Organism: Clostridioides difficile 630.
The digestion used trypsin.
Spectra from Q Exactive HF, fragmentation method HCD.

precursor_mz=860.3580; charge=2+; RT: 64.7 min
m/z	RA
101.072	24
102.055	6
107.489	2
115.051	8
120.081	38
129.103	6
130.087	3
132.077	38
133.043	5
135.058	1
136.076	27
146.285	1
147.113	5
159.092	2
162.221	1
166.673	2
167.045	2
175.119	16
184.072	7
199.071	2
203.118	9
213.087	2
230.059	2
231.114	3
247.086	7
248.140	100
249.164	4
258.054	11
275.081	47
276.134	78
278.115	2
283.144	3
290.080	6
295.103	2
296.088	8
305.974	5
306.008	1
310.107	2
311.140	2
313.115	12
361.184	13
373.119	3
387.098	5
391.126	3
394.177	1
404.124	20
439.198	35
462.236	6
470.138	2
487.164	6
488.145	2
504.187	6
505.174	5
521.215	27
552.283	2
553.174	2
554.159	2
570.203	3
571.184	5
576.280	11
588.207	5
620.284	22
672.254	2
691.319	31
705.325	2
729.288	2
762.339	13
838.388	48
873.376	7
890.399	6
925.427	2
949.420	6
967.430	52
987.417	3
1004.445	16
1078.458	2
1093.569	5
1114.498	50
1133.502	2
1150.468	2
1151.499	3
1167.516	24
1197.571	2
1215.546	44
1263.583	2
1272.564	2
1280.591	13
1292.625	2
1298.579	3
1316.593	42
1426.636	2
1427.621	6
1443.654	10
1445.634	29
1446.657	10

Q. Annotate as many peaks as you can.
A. 175.12 = y1 +R, 361.18 = y3 +GE, 521.22 = y4 +C[Carbamidomethyl], 620.28 = y5 +V, 691.32 = y6 +A, 838.39 = y7 +F, 967.43 = y8 +E, 1114.50 = y9 +F, 1215.55 = y10 +T, 1316.59 = y11 +T, 1445.63 = y12 +E, 275.08 = b2 +NC[Carbamidomethyl], 404.12 = b3 +E, 505.17 = b4 +T, 504.19 = y4-NH3, 949.42 = y8-H2O, 1298.58 = y11-H2O, 1427.62 = y12-H2O, 258.05 = b2-NH3, 387.10 = b3-NH3, 487.16 = b4-H2O, 488.15 = b4-NH3, 588.21 = b5-H2O, 247.09 = a2, 290.08 = int. C[Carbamidomethyl]E, 373.12 = int. C[Carbamidomethyl]ET-H2O, 391.13 = int. C[Carbamidomethyl]ET, 102.06 = immonium E, 120.08 = immonium F, 133.04 = immonium C(cam)

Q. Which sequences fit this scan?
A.
* NC[Carbamidomethyl]ETTFEFAVC[Carbamidomethyl]GER	0.99

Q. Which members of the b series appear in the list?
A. b2, b3 and b4.

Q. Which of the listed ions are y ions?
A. y1, y3, y4, y5, y6, y7, y8, y9, y10, y11 and y12.

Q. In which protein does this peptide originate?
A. Exosporium cysteine rich protein (CdeC, Q18AS2), residues 214 to 227.